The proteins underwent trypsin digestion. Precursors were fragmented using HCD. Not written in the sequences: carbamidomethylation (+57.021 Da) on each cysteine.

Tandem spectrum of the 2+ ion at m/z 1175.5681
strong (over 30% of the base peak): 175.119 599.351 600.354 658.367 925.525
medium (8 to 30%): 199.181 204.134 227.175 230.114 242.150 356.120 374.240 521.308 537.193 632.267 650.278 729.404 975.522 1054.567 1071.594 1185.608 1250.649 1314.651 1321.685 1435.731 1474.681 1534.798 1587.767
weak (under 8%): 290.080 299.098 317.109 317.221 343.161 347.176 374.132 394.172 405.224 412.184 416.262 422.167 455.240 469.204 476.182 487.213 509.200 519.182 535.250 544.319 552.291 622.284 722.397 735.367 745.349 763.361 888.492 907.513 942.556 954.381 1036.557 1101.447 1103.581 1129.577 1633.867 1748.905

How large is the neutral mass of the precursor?
Neutral mass = 2 × (m/z − 1.00728) = 2349.122 Da.

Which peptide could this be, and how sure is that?
* IIDGGSGYLCEMEPVAHFGLGK (confidence 0.99)

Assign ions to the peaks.
| m/z | ion |
|---|---|
| 199.18 | a2 |
| 204.13 | y2 |
| 227.18 | b2 |
| 317.11 | internal DGGS |
| 317.22 | y3 |
| 343.16 | internal IDGG |
| 374.24 | y4 |
| 405.22 | internal PVAH |
| 455.24 | internal VAHF |
| 521.31 | y5 |
| 552.29 | internal PVAHF |
| 658.37 | y6 |
| 729.40 | y7 |
| 735.37 | a8 |
| 745.35 | b8-H2O |
| 763.36 | b8 |
| 925.53 | y9 |
| 1036.56 | y10-H2O |
| 1054.57 | y10 |
| 1185.61 | y11 |
| 1314.65 | y12 |
| 1474.68 | y13 |
| 1587.77 | y14 |